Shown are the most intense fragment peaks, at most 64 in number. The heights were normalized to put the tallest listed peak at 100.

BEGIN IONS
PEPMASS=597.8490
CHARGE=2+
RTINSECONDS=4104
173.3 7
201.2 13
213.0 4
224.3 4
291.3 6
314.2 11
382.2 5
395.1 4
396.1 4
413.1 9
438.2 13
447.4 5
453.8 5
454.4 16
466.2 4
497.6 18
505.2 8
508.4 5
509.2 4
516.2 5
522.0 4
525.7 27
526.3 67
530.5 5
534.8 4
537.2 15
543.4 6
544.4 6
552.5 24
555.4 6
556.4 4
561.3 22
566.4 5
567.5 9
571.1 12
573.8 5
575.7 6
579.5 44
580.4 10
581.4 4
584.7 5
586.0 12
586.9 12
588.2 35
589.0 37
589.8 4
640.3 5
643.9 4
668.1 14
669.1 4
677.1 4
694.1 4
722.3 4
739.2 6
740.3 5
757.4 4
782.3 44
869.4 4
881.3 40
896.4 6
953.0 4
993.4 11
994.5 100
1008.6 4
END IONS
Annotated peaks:
438.2 → y4
537.2 → y5 +V
668.1 → y6 +M
782.3 → y7 +N
881.3 → y8 +V
994.5 → y9 +I
497.6 → y9 2+
201.2 → b2 +TV
314.2 → b3 +I
413.1 → b4 +V
757.4 → b7 +NMV
395.1 → b4-H2O
640.3 → b6-H2O
739.2 → b7-H2O
589.0 → parent-H2O 2+
669.1 → y6 isotope
Call: TVIVNMVDVAK(+6)
Probability: 99%
Modifications: a heavy SILAC label on K11 | Elemental formula: C46[13C]6H93N13O16S | Calculated monoisotopic mass: 1193.6785 Da | Mass error: +4.1 ppm | Protein: Eukaryotic translation initiation factor 5 (Eif5, P59325) | Residues: 34-44 | Organism: Mus musculus | Observed mass: 1193.683 Da | Order not shown by the fragments: T1-V2, D8-K11

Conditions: Sample species: Mus musculus. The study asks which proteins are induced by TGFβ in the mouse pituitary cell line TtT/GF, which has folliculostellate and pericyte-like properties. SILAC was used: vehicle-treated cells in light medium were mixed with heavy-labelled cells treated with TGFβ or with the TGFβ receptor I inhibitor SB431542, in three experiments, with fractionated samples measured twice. Conditions of this sample: strain: TtT/GF; material: cultured cells; silac mix: vehicle (light) and SB431542 TGFβ receptor I inhibitor (heavy); fraction: fraction 9. Peptides were produced with trypsin as the protease. Acquired on LTQ Orbitrap. Fragment tolerance: 0.5 m/z.